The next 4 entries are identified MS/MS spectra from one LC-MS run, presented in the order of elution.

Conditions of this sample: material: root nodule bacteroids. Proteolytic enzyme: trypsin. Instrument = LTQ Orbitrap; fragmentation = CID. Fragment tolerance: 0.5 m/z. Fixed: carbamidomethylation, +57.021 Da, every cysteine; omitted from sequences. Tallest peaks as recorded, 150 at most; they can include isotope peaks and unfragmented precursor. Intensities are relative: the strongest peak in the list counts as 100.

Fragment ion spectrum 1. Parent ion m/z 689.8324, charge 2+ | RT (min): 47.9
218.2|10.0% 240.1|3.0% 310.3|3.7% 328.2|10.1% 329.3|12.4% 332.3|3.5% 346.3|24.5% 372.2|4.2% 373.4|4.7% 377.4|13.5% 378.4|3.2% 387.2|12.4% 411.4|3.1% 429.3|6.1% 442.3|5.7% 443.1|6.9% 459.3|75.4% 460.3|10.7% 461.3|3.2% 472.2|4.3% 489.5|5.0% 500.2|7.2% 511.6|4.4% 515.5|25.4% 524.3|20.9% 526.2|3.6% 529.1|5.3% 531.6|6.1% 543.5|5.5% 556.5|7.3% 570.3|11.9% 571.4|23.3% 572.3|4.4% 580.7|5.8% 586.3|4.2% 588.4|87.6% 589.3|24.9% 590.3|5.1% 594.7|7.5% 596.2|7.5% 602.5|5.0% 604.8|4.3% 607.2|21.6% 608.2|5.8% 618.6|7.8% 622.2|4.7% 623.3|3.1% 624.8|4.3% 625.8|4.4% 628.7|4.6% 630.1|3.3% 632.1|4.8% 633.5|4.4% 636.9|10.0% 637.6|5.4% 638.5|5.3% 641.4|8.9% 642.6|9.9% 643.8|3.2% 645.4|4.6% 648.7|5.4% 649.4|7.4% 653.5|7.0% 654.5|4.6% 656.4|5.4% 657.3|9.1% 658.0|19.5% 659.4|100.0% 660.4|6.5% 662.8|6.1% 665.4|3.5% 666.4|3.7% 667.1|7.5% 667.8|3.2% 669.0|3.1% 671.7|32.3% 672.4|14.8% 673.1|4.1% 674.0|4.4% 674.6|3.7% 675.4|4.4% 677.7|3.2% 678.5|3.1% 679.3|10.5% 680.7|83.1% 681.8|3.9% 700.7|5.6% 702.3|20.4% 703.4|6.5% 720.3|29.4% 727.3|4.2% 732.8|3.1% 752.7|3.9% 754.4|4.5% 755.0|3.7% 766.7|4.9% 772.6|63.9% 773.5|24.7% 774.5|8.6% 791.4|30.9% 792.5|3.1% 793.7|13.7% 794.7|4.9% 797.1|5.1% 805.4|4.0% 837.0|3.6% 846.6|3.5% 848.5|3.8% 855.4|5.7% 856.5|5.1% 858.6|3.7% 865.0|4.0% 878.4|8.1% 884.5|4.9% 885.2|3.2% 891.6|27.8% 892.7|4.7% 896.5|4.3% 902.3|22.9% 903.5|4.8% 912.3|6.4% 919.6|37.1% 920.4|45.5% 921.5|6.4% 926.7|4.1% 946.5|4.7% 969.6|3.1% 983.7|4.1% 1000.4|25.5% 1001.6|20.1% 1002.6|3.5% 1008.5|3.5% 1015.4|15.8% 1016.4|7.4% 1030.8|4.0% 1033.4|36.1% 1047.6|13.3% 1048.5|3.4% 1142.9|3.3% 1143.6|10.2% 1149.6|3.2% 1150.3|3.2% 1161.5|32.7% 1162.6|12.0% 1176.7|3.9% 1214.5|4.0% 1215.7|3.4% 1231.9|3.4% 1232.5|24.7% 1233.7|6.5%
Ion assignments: 218.2 is y2 +AK, 346.3 is y3 +Q, 459.3 is y4 +L, 588.4 is y5 +E, 659.4 is y6 +A, 772.6 is y7 +L, 919.6 is y8 +M[Oxidation], 1047.6 is y9 +Q, 524.3 is y9^2, 1176.7 is y10 +E, 607.2 is b5, 720.3 is b6 +L, 791.4 is b7 +A, 920.4 is b8 +E, 1033.4 is b9 +L, 1161.5 is b10 +Q, 1232.5 is b11 +A, 328.2 is y3-H2O, 329.3 is y3-NH3, 570.3 is y5-H2O, 571.4 is y5-NH3, 641.4 is y6-H2O, 515.5 is y9-H2O^2, 443.1 is b4-NH3, 702.3 is b6-H2O, 902.3 is b8-H2O, 1015.4 is b9-H2O, 1143.6 is b10-H2O, 680.7 is prec-H2O^2, 460.3 is y4+i, 572.3 is y5-NH3+i, 608.2 is b5+i, 660.4 is y6+i, 703.4 is b6-H2O+i, 773.5 is y7+i, 792.5 is b7+i, 921.5 is b8+i, 1048.5 is y9+i, 1162.6 is b10+i, 1233.7 is b11+i
Potential peptides:
1. SDEQM[Oxidation]LAELQAK: 99%

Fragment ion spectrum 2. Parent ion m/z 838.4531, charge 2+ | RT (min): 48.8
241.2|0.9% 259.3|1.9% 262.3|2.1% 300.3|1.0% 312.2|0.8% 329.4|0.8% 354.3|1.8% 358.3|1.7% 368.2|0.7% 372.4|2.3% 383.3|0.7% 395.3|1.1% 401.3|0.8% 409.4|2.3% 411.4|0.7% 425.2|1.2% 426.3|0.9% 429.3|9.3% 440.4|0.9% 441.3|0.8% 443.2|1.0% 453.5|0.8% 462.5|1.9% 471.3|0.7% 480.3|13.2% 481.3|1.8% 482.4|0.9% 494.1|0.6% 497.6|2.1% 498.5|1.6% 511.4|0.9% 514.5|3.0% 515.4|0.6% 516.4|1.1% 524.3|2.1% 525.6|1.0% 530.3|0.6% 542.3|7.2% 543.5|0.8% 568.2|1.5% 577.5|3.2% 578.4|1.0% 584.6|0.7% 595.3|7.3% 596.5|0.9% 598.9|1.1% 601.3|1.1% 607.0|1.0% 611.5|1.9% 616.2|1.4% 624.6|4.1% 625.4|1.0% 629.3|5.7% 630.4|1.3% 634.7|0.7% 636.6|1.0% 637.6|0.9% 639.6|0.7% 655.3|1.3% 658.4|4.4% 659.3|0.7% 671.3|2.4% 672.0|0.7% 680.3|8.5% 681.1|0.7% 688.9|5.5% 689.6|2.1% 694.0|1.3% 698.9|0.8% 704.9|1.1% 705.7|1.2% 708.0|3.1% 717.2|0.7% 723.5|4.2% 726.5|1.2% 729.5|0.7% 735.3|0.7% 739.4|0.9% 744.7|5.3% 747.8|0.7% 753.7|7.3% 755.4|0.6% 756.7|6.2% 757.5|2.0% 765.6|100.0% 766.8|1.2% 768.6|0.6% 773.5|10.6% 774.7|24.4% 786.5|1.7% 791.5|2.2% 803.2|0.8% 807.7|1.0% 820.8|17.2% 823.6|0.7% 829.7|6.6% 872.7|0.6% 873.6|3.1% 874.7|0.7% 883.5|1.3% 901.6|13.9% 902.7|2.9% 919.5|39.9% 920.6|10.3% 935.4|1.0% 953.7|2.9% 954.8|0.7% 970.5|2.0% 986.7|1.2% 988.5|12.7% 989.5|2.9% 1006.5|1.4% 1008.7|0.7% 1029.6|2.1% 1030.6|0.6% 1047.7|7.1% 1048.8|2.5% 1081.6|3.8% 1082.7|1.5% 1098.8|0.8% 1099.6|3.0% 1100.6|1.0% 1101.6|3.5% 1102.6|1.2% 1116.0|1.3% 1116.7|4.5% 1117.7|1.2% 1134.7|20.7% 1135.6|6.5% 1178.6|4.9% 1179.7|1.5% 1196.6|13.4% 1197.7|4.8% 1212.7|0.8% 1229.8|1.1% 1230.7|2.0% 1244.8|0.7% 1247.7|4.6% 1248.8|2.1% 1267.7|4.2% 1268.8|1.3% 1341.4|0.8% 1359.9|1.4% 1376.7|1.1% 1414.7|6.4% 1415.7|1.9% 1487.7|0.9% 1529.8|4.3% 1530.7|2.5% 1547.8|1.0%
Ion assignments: 262.3 is y2 +DK, 480.3 is y4 +AF, 595.3 is y5 +D, 919.5 is y8 +PVK, 1047.7 is y9 +K, 1134.7 is y10 +S, 1247.7 is y11 +I, 624.6 is y11^2, 688.9 is y12^2 +E, 429.3 is b4, 542.3 is b5 +I, 629.3 is b6 +S, 953.7 is b9 +KPV, 1081.6 is b10 +K, 1196.6 is b11 +D, 1267.7 is b12 +A, 1414.7 is b13 +F, 1529.8 is b14 +D, 765.6 is b14^2, 901.6 is y8-H2O, 1029.6 is y9-H2O, 1116.7 is y10-H2O, 1178.6 is b11-H2O, 481.3 is y4+i, 543.5 is b5+i, 630.4 is b6+i, 902.7 is y8-H2O+i, 920.6 is y8+i, 954.8 is b9+i, 1048.8 is y9+i, 1082.7 is b10+i, 1117.7 is y10-H2O+i, 1135.6 is y10+i, 1179.7 is b11-H2O+i, 1197.7 is b11+i, 1248.8 is y11+i, 1268.8 is b12+i, 1415.7 is b13+i, 1530.7 is b14+i
Potential peptides:
1. AVEEISKPVKDAFDK: 99%

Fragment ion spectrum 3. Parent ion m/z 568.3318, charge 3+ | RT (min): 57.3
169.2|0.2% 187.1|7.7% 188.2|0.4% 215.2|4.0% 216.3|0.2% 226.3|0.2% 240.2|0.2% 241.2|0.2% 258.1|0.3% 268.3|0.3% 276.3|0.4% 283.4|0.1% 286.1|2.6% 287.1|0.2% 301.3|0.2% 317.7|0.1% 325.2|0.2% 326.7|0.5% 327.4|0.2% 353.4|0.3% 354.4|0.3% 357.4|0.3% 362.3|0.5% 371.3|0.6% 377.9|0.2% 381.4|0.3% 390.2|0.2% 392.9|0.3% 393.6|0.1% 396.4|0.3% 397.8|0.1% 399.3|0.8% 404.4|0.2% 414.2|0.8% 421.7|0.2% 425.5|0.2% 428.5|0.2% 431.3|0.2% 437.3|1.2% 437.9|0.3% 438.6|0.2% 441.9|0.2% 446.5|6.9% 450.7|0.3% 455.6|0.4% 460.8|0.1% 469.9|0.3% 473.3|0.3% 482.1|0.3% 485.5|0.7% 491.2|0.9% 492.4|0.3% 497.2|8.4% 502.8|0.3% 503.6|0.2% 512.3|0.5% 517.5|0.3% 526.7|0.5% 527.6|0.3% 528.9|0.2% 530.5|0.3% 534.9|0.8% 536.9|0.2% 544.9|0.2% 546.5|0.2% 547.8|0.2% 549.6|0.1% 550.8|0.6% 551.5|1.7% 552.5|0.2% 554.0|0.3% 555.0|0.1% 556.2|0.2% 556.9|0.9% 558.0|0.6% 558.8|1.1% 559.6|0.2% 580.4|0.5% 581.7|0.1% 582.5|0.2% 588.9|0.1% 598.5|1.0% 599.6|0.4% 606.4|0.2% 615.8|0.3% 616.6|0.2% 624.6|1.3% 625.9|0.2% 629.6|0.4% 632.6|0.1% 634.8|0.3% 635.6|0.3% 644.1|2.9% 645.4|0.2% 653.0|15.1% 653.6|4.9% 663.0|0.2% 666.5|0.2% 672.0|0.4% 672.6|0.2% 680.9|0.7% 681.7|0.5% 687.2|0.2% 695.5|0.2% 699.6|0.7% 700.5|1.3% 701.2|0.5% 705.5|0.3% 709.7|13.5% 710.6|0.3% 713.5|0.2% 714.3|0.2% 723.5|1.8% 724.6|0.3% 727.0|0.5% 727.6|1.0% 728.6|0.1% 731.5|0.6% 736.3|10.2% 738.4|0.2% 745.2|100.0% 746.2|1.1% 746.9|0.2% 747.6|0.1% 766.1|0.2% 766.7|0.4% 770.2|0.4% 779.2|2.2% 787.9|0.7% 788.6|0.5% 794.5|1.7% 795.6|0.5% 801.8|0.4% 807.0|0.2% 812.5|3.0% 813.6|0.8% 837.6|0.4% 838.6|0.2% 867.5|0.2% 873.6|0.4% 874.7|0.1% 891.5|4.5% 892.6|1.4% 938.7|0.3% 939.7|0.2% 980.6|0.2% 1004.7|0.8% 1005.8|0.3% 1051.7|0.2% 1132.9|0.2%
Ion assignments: 891.5 is y8, 653.0 is y12^2, 709.7 is y13^2 +I, 745.2 is y14^2 +A, 497.2 is y14^3, 215.2 is b2 +TI, 286.1 is b3 +A, 812.5 is b8, 779.2 is b15^2, 644.1 is y12-H2O^2, 736.3 is y14-H2O^2, 187.1 is a2, 813.6 is b8+i, 892.6 is y8+i
Potential peptides:
1. TIAIGDKLPAATFKEK: 99%

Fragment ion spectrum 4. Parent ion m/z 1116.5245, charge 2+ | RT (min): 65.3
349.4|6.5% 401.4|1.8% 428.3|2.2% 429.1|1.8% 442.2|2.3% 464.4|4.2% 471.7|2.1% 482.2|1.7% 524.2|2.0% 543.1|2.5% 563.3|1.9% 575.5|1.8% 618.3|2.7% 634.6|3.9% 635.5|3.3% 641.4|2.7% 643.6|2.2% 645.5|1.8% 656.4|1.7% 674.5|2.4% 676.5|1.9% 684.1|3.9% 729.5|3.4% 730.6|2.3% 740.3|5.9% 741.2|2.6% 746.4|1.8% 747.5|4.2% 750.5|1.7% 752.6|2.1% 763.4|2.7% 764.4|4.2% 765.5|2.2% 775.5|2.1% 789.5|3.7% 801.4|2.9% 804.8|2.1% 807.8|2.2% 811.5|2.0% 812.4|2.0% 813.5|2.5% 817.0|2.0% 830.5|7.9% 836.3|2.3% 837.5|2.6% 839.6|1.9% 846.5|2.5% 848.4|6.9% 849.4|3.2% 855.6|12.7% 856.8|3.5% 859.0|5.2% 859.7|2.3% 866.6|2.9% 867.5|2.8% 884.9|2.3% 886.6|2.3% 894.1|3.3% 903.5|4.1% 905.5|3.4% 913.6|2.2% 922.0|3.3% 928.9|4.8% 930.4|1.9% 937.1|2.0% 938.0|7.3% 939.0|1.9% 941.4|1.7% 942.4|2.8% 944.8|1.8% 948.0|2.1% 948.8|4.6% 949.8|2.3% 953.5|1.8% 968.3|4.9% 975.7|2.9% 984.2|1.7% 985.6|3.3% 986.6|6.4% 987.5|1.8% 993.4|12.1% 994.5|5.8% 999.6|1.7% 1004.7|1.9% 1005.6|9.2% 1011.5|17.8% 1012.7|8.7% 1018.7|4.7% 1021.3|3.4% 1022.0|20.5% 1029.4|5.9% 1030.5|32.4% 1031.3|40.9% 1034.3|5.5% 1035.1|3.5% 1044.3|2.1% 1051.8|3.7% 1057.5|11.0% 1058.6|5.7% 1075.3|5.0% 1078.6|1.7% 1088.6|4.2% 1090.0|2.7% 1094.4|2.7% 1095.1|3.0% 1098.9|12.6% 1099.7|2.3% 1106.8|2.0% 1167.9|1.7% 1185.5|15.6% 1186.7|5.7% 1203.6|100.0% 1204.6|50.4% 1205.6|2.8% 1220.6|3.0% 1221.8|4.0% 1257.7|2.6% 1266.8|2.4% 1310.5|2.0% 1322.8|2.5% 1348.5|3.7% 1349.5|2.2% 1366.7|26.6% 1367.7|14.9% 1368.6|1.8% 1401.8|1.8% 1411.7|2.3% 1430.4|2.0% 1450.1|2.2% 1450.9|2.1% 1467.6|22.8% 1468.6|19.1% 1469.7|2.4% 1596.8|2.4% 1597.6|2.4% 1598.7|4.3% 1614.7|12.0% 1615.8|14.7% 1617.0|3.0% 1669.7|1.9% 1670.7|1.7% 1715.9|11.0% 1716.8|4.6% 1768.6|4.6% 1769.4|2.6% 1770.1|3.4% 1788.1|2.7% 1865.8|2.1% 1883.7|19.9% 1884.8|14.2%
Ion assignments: 349.4 is y3 +MAK, 563.3 is y5 +VD, 763.4 is y7 +EA, 1005.6 is y10 +GGK, 1203.6 is y12 +PT, 1366.7 is y13 +Y, 1467.6 is y14 +T, 1614.7 is y15 +F, 1715.9 is y16 +T, 1030.5 is y19^2 +WSA, 618.3 is b6, 1029.4 is b9 +FTY, 1598.7 is b15, 1669.7 is b16 +A, 1883.7 is b18 +VD, 1088.6 is y11-H2O, 1185.5 is y12-H2O, 1596.8 is y15-H2O, 848.4 is b8-H2O, 1011.5 is b9-H2O, 1865.8 is b18-H2O, 849.4 is b8-H2O+i, 1186.7 is y12-H2O+i, 1204.6 is y12+i, 1367.7 is y13+i, 1468.6 is y14+i, 1597.6 is y15-H2O+i, 1615.8 is y15+i, 1670.7 is b16+i, 1716.8 is y16+i, 1884.8 is b18+i
Potential peptides:
1. GDWSATFTYPTGGKEAVDMAK: 99%